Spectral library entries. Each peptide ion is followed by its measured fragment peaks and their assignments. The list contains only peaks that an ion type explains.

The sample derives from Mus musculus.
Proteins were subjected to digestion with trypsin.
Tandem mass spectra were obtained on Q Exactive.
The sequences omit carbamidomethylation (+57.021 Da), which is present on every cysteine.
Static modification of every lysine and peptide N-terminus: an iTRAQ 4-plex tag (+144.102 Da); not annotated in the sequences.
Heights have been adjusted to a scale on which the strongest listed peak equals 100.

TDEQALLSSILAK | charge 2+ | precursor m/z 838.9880
(145.11 31%) = intact tag
(218.16 14%) = a1+
(246.16 20%) = b1+
(291.21 88%) = y1+
(361.18 55%) = b2+
(362.25 63%) = y2+
(462.23 17%) = a3+
(475.34 60%) = y3+
(490.23 41%) = b3+
(588.42 19%) = y4+
(590.29 18%) = a4+
(618.28 75%) = b4+
(661.33 11%) = a5+
(675.45 20%) = y5+
(689.32 100%) = b5+
(762.48 35%) = y6+
(774.41 14%) = a6+
(802.41 48%) = b6+
(875.57 17%) = y7+
(915.49 17%) = b7+
(988.65 20%) = y8+
(1059.69 11%) = y9+
(1071.55 10%) = b9-H2O+
Reliability: very strong

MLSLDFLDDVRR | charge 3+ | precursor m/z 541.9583
(120.08 94%) = imm. F
(145.11 48%) = intact tag
(173.13 34%) = internal LS-CO
(175.12 74%) = y1+
(201.12 20%) = internal LS
(215.65 86%) = y3++
(248.15 14%) = a1+
(273.16 44%) = y4++
(276.15 24%) = b1+
(316.15 13%) = internal SLD
(389.24 11%) = b2+
(413.26 15%) = y3-NH3+
(430.29 13%) = y3+
(458.26 19%) = b3-H2O+
(460.75 90%) = y7++
(476.27 24%) = b3+
(528.29 14%) = y4-NH3+
(545.32 18%) = y4+
(571.34 16%) = b4-H2O+
(618.32 30%) = y10++
(643.32 34%) = y5-NH3+
(674.86 33%) = y11++
(704.38 100%) = b5+
(756.40 17%) = y6-NH3+
(851.45 11%) = b6+
(903.47 9%) = y7-NH3+
(1018.50 12%) = y8-NH3+
Reliability: very strong